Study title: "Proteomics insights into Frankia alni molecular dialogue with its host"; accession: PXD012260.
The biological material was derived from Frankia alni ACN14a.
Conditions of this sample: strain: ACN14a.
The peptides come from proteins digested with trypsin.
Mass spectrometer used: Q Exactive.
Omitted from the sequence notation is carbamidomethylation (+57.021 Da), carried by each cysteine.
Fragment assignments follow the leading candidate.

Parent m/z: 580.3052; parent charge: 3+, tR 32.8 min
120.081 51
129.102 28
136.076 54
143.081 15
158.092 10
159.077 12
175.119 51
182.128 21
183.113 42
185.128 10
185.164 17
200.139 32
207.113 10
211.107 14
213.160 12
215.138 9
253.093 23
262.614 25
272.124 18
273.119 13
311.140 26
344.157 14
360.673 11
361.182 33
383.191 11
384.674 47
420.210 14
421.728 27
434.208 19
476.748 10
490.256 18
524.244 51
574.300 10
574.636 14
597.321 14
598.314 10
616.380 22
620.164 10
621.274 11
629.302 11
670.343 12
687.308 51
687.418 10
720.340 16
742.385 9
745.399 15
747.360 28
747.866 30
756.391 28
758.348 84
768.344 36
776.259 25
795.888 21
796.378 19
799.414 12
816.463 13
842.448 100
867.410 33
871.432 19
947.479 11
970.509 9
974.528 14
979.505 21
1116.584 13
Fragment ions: 175.119: y1 +R | 745.399: y7 | 842.448: y8 +P | 421.728: y8++ | 979.505: y9 +H | 490.256: y9++ | 597.321: y11++ +TI | 756.391: y15++ | 158.092: y1-NH3 | 747.866: y15-NH3++ | 211.107: b2-NH3 | 629.302: b7-H2O | 742.385: b8-H2O | 200.139: a2 | 574.300: prec-H2O+++ | 574.636: prec-NH3+++ | 120.081: immonium F
Best hit: QVGGGFTIHPGQQISGR (90%)
Elemental formula: C75H119N25O23
Theoretical neutral mass: 1737.8911 Da
Mass error: +1.6 ppm
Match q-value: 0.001
From protein: Sporulation-control gene (Spo0M) (FRAAL4483, Q0RHA6)
Observed mass: 1737.894 Da
Order not shown by the fragments: Q1-V2, G3-F6, T7-I8, G11-G16